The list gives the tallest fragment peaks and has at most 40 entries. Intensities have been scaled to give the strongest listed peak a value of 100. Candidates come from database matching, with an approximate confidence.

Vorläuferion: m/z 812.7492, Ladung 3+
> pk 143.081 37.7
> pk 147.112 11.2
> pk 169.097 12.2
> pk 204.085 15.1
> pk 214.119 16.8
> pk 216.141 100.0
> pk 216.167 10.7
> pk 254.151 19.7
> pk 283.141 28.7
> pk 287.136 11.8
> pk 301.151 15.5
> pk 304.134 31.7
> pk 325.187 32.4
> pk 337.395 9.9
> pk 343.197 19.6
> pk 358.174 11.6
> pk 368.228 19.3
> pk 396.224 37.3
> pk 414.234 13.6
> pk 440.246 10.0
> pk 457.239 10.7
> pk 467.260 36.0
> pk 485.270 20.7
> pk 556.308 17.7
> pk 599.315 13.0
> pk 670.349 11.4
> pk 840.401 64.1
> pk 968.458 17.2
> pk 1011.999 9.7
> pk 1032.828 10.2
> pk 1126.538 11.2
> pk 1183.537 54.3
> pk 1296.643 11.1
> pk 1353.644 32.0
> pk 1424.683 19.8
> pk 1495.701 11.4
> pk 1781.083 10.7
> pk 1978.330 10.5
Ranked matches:
1. AAASLAAVSGAAAAGLGSAQPAEMGAHK, probability 99%
Calculated mass: 2435.2227 Da
Intensity explained: 60%
Bond coverage: 14 of 27
From protein: Interferon regulatory factor 2 binding protein 2 (IRF2BP2, G3MXD0)
Location: 210-237
Protein's organism: Bos taurus
Precursor neutral mass: 2435.226 Da
Order not shown by the fragments: V8-A13, S18-A19, P21-H27
Identified fragments: 147.112 y1, 840.401 y8, 968.458 y9, 1126.538 y11, 1183.537 y12, 1296.643 y13, 1353.644 y14, 1424.683 y15, 1011.999 y23++, 143.081 b2, 214.119 b3, 301.151 b4, 414.234 b5, 485.270 b6, 556.308 b7, 283.141 b4-H2O, 396.224 b5-H2O, 467.260 b6-H2O, 169.097 int. PA, 287.136 int. SAQ, 343.197 int. AASL

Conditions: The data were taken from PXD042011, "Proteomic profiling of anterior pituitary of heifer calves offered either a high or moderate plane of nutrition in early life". Taxonomy: Bos taurus. Conditions of this sample: material: anterior pituitary; time: 21 weeks of age. Enzymatic digestion was performed using trypsin. These are HCD spectra acquired on Q Exactive HF.